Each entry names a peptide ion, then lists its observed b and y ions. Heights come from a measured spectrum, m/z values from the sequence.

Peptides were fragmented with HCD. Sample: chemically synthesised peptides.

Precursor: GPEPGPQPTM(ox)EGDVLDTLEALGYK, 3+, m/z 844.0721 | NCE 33
1009.520,100 y9
663.310,86 b7
1122.604,76 y10
1309.536,65 b13
367.198,52 y3
894.493,45 y8
680.361,42 y6
284.124,40 b3
551.319,39 y5
147.113,37 y1
155.081,33 b2
480.282,32 y4
793.445,29 y7
1408.605,20 b14
1008.445,17 b10
310.176,13 y2
438.198,12 b5
1221.672,11 y11
861.410,11 b9
505.264,8 y9^2
1137.488,8 b11
1393.721,6 y13
1336.699,5 y12
1522.764,5 y14
934.453,5 y17^2
760.362,5 b8
1521.689,4 b15
1194.510,4 b12
381.177,3 b4
1124.046,3 y21^2

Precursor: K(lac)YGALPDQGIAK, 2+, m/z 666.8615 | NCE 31
969.536,100 y10
728.394,80 y7
421.208,44 b3
147.113,35 y1
516.314,27 y5
364.187,24 b2
1132.600,23 y11
841.478,20 y8
492.245,19 b4
388.255,18 y4
631.341,15 y6
218.150,14 y2
593.809,12 b11^2
912.515,7 y9
331.234,5 y3
1002.489,5 b9
485.272,5 y10^2
605.329,3 b5
421.243,1 y8^2
1115.573,1 b10

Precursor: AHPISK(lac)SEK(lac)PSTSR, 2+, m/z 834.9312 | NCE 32
209.103,100 b2
704.359,79 b12^2
730.883,54 y12^2
175.119,46 y1
1460.759,42 y12
547.283,34 y5
1250.622,29 y10
397.214,25 b7^2
963.474,22 y8
419.240,19 b4
799.413,19 y13^2
1163.590,17 y9
876.442,14 y7
747.400,6 y6
306.156,4 b3
1363.706,3 y11

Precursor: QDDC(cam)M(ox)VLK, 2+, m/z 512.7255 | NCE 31
147.113,100 y1
260.197,33 y2
506.301,14 y4
359.265,13 y3
359.120,13 b3
244.093,6 b2
781.358,2 y6
878.338,1 b7
391.183,1 y6^2

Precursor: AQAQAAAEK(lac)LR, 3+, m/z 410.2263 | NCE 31
175.119,100 y1
200.103,80 b2
688.399,46 y5
617.362,36 y4
488.319,24 y3
399.199,24 b4
541.273,18 b6
288.203,17 y2
470.236,13 b5
271.140,9 b3
759.436,6 y6
612.310,6 b7
471.238,5 b9^2
830.473,4 y7
741.353,1 b8
344.703,1 y5^2
958.532,1 y8

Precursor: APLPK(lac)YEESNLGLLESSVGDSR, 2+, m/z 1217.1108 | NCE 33
262.151,100 y2
1119.564,95 y11
707.332,53 y7
1076.524,50 y19^2
1433.723,47 y14
169.097,43 b2
949.458,42 y9
1691.808,39 y16
836.374,39 y8
1854.872,35 y17
1562.766,32 y15
1232.648,28 y12
175.119,27 y1
1346.691,27 y13
434.199,24 y4
1062.543,23 y10
620.300,16 y6
533.268,15 y5
282.181,13 b3
579.350,10 b5
1133.066,7 y20^2
742.413,7 b6
1201.573,6 b10
871.456,5 b7
377.178,5 y3
379.234,4 b4

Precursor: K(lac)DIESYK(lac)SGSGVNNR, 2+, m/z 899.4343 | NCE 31
790.380,100 y8
316.150,81 b2
429.234,64 b3
990.496,64 y9
1240.592,56 y11
703.348,53 y7
1369.634,36 y12
1153.560,31 y10
559.295,19 y5
403.205,18 y3
558.277,17 b4
646.327,16 y6
175.119,14 y1
289.162,10 y2
1482.718,10 y13
1597.745,9 y14
502.273,5 y4
808.372,5 b6
1008.488,3 b7
645.309,2 b5
685.321,2 y12^2
1095.520,1 b8
495.752,1 y9^2
620.291,1 b10^2
799.376,1 y14^2
1152.542,1 b9

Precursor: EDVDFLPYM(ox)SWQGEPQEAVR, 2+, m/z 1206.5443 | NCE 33
699.378,100 y6
885.442,56 y8
1693.764,52 y14
1286.612,40 y11
1013.501,30 y9
175.119,24 y1
1199.580,23 y10
459.172,23 b4
245.077,18 b2
345.224,14 y3
606.241,14 b5
1433.648,9 y12
474.267,8 y4
847.386,7 y14^2
828.421,7 y7
274.187,6 y2

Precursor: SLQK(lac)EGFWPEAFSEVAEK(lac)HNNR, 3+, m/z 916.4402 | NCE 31
850.405,100 y14^2
943.445,60 y15^2
175.119,52 y1
329.182,39 b3
940.460,35 y7
201.123,34 b2
403.205,32 y3
1255.603,29 y10
540.264,27 y4
529.298,22 b4
869.422,15 y6
1045.490,14 y17^2
1699.803,12 y14
1402.671,12 y11
289.162,12 y2
1210.069,12 y19^2
1039.528,12 y8
862.430,11 b7
740.380,11 y5
1473.708,7 y12
737.358,7 y12^2
370.694,6 y5^2
1602.751,6 y13
1274.605,5 b10
584.789,4 y9^2
701.839,4 y11^2
1110.011,4 y18^2
1168.571,3 y9
628.305,3 y10^2
470.733,3 y7^2
801.879,2 y13^2
270.635,2 y4^2
1016.979,2 y16^2
715.362,1 b6
1048.510,1 b8
1287.101,1 b21^2

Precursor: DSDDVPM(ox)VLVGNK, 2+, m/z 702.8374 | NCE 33
873.486,100 y8
433.120,85 b4
318.093,39 b3
203.066,39 b2
437.247,28 y8^2
318.177,27 y3
417.246,25 y4
530.330,16 y5
147.113,12 y1
629.398,11 y6
532.189,7 b5
776.433,6 y7
972.555,5 y9
261.156,4 y2
1087.582,3 y10
1202.609,2 y11
486.781,1 y9^2